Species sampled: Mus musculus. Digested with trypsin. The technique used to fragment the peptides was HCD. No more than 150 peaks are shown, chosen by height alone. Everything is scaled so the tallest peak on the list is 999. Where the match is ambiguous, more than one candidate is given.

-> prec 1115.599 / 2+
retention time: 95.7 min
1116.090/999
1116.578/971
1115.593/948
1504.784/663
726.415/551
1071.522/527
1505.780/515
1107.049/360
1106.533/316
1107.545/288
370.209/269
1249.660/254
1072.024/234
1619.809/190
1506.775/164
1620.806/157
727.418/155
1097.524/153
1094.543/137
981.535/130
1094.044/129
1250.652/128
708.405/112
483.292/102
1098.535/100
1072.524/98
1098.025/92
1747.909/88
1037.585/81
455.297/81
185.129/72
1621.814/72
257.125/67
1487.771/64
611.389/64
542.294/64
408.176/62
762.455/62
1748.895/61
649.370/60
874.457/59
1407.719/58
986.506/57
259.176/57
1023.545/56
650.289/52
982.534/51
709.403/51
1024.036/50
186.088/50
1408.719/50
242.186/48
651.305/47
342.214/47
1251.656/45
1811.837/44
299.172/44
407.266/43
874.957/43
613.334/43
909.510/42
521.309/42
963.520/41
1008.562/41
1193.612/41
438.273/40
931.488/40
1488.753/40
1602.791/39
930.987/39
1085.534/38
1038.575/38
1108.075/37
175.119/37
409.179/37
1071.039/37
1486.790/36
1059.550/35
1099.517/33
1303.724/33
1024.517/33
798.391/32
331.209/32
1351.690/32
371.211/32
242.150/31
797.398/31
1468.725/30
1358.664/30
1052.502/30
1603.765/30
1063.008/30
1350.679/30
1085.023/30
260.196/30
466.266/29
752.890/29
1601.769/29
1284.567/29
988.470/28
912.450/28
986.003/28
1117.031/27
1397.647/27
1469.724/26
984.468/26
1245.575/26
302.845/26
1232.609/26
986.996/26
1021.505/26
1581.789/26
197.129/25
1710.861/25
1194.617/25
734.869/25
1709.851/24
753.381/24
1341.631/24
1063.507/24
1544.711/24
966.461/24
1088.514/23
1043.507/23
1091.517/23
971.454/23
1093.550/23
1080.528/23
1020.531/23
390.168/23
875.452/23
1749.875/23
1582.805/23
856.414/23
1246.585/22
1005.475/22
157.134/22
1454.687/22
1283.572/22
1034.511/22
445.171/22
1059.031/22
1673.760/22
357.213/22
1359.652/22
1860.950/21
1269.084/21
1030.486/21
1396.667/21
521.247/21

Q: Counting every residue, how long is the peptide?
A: 20 residues long.

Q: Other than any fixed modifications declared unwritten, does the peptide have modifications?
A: No, there is none to report.

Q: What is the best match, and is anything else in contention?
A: IAGQLKDPGTPDQFLQNFLK
Assignment confidence: 99%

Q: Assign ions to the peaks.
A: 157.134: a2, 185.129: b2, 186.088: int GQ, 242.150: b3, 242.186: y2-H2O, 257.125: int AGQ, 260.196: y2, 299.172: int GQL, 342.214: a4, 357.213: int LKD, 370.209: b4, 371.211: b4 isotope, 407.266: y3, 455.297: a5, 466.266: b5-NH3, 483.292: b5, 521.309: y4, 611.389: b6, 649.370: y5, 708.405: b7-H2O, 709.403: b7-H2O isotope, 726.415: b7, 727.418: b7 isotope, 734.869: b14++, 752.890: y13++, 762.455: y6, 874.457: y15++, 874.957: y15++ isotope, 875.452: y15++ 2nd isotope, 909.510: y7, 930.987: y16++, 931.488: y16++ isotope, 963.520: b10-H2O, 981.535: b10, 982.534: b10 isotope, 986.003: b18++, 986.506: y17-NH3++, 1023.545: y18++, 1037.585: y8, 1115.593: prec++, 1116.090: prec++ isotope, 1193.612: b12, 1194.617: b12 isotope, 1249.660: y10, 1407.719: y12, 1408.719: y12 isotope, 1468.725: b14, 1469.724: b14 isotope, 1486.790: y13-H2O, 1487.771: y13-NH3, 1504.784: y13, 1505.780: y13 isotope, 1506.775: y13 2nd isotope, 1602.791: y14-NH3, 1619.809: y14, 1620.806: y14 isotope, 1621.814: y14 2nd isotope, 1747.909: y15

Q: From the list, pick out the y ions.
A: y2, y3, y4, y5, y6, y7, y8, y10, y12, y13, y14, y15, y16 and y18.

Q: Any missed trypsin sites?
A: 1 left uncut: after K6.